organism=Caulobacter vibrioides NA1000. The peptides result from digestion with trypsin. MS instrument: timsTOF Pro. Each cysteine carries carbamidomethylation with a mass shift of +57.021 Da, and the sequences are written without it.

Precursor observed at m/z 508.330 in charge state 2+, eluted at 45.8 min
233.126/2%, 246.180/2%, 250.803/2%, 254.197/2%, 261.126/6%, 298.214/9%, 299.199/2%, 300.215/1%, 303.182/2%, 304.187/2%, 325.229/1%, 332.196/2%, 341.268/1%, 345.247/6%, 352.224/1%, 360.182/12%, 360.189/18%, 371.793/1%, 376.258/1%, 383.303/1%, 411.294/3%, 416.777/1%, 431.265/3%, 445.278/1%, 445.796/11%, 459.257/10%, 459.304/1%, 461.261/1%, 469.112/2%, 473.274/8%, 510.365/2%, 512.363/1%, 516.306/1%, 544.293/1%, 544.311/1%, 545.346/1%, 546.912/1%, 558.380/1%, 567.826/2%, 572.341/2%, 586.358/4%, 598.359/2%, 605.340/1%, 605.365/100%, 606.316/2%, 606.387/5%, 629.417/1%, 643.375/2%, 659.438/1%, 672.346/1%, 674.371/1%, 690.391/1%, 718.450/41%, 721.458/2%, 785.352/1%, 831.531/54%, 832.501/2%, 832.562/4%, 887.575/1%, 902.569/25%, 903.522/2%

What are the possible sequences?
LALLPYVVK
Est. probability: 99%

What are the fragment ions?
[(246.180, "y2"), (345.247, "y3"), (605.365, "y5"), (303.182, "y5(2+)"), (718.450, "y6"), (831.531, "y7"), (902.569, "y8"), (298.214, "b3"), (411.294, "b4"), (383.303, "a4"), (360.189, "internal-PYV"), (459.257, "internal-PYVV"), (473.274, "internal-LPYV")]

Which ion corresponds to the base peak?
m/z 605.365 is due to y5, that is, the last 5 residues (PYVVK), charge 1+.

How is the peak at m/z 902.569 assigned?
m/z 902.569, ion y8, the last 8 residues (ALLPYVVK), charge 1+.

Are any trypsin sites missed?
None present.

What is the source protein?
Small ribosomal subunit protein bS18 (rpsR, B8GVN5), residues 84 to 92.